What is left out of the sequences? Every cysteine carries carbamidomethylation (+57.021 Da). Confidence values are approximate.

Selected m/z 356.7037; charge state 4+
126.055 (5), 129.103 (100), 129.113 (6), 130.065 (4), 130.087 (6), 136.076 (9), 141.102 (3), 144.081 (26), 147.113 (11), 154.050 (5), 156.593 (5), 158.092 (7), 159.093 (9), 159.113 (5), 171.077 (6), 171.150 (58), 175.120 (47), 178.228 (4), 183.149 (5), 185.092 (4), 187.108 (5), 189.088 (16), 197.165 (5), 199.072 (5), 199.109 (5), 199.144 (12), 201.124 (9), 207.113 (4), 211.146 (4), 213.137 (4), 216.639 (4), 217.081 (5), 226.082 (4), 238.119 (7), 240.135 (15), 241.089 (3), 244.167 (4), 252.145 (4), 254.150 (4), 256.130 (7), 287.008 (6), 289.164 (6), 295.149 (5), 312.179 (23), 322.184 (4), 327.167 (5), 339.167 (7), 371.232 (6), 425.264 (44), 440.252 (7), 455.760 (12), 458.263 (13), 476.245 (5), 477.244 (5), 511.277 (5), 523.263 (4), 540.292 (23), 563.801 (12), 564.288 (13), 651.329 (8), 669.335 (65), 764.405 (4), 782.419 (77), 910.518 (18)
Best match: VVVSEKLEDLHR (0.99)
Monoisotopic mass: 1422.7831 Da; Precursor error: +1.8 ppm; Explained intensity: 57%; Backbone bonds with an ion: 9 of 11; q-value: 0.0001; Measured neutral mass: 1422.786 Da; Residues whose order the peaks leave open: S4-E5
Matched peaks:
y6 782.42
y5 669.34
a2 171.15
y1 175.12
y3 425.26
y4 540.29
y2 312.18
y7 910.52
int. SEKL 458.26
y7^2+ 455.76
b2 199.14
y9^2+ 563.80
y5-18 651.33
y1-17 158.09
immonium R 129.11
int. EKL 371.23
y8-18^2+ 511.28
y2-17 295.15
int. VS-28 159.11
y2^2+ 156.59
int. VS 187.11
y6-18 764.41
y4-17 523.26
y3^2+ 213.14

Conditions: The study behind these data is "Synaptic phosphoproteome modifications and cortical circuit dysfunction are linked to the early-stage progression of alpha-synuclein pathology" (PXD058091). Biological source: Mus musculus. Conditions of this sample: strain: C57; material: sensorimotor cortex homogenate; treatment: alpha-synuclein preformed fibrils; time: 3 months post-injection; extract: phosphopeptide enrichment (PolyMAC). The digestion used trypsin. Precursors were fragmented using HCD; instrument: Orbitrap Fusion Lumos.